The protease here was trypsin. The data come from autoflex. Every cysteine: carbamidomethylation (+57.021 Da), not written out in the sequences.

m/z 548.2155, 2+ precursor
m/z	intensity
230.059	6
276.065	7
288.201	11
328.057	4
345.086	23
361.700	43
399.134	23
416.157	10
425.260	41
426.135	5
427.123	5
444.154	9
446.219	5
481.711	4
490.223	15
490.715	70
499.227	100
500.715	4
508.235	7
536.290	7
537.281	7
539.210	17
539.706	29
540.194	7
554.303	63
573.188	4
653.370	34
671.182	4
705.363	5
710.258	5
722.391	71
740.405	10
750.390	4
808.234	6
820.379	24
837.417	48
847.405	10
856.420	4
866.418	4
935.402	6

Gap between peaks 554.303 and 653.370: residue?
Subtraction gives 99.067, which matches the residue mass of valine (V) (99.068).

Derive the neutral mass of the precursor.
Taking the proton mass 1.00728 off the m/z and then multiplying by 2 gives 1094.416 Da.

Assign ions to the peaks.
m/z 276.065: b2+
m/z 288.201: y2+
m/z 345.086: b3-H3PO4+
m/z 361.700: y6-H3PO4++
m/z 425.260: y3+
m/z 444.154: b4-H3PO4+
m/z 499.227: precursor-H3PO4++
m/z 536.290: y4-H2O+
m/z 537.281: y4-NH3+
m/z 539.210: precursor-H2O++
m/z 539.706: precursor-NH3++
m/z 554.303: y4+
m/z 573.188: b5-H3PO4+
m/z 653.370: y5+
m/z 671.182: b5+
m/z 710.258: b6-H3PO4+
m/z 722.391: y6-H3PO4+
m/z 808.234: b6+
m/z 820.379: y6+
m/z 837.417: y7-H3PO4+
m/z 935.402: y7+

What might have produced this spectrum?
{"CDS[Phospho]VEHLR": "99%"}

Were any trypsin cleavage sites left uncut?
It has none.

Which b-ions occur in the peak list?
b2, b5 and b6.

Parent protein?
SH3 domain-binding protein 5-like (SH3BP5L, Q7L8J4), residues 348 to 355.